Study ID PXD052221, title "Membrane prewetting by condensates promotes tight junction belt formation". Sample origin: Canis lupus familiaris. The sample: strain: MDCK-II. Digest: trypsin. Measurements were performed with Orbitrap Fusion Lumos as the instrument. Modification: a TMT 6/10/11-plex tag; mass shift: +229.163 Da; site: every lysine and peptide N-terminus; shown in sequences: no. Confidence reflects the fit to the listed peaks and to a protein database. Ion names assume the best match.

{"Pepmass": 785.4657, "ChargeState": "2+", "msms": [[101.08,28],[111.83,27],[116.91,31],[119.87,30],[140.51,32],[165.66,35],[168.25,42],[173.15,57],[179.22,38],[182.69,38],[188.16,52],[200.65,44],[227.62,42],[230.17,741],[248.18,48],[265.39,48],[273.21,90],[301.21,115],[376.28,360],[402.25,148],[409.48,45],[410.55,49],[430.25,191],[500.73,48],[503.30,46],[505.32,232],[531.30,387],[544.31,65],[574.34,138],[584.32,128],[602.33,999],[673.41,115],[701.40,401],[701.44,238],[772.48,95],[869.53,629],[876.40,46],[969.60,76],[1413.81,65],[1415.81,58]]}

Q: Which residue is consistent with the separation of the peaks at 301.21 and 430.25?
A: Gap: 129.04 | Match: glutamate (E) | Residue mass: 129.04

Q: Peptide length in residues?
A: 11 residues.

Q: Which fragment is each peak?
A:
  230.17 whole tag
  273.21 a1+
  301.21 b1+
  376.28 y1+
  402.25 a2+
  430.25 b2+
  503.30 a3+
  505.32 y2+
  531.30 b3+
  574.34 a4+
  584.32 b4-H2O+
  602.33 b4+
  673.41 a5+
  701.40 b5+
  701.44 y4+
  772.48 y5+
  869.53 y6+

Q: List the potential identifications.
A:
#1 AETAVPAPVEK | 0.99